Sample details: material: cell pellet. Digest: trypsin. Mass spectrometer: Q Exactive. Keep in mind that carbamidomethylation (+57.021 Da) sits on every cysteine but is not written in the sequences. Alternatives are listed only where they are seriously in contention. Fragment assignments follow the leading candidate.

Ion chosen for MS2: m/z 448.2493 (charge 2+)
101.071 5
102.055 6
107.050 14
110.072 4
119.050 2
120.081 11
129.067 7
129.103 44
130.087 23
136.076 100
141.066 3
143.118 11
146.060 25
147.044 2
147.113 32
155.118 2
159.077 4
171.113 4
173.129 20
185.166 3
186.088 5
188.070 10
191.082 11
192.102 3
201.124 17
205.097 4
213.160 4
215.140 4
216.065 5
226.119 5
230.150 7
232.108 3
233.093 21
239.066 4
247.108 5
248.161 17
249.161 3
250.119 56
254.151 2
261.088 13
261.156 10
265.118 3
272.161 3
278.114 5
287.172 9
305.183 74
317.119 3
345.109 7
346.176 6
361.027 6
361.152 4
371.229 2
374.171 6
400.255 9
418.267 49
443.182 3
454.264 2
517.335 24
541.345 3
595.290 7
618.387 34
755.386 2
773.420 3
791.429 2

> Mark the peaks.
{"y1 +K": 147.113, "y2 +T": 248.161, "y3 +G": 305.183, "y4 +I": 418.267, "y5 +V": 517.335, "y6 +T": 618.387, "b2 +NY": 278.114, "y1-H2O": 129.103, "y1-NH3": 130.087, "y2-H2O": 230.150, "y3-H2O": 287.172, "y4-H2O": 400.255, "y4-NH3^2": 201.124, "b2-NH3": 261.088, "b3-H2O": 361.152, "a2": 250.119, "int. GT-H2O": 141.066, "int. IG-CO": 143.118, "int. GT": 159.077, "int. IG": 171.113, "int. VI-CO": 185.166, "int. VI": 213.160, "int. YT-H2O": 247.108, "int. IGT-H2O": 254.151, "int. YT": 265.118, "int. IGT": 272.161, "int. TVIG": 371.229, "imm Y": 136.076}

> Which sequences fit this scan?
NYTVIGTK, probability 99%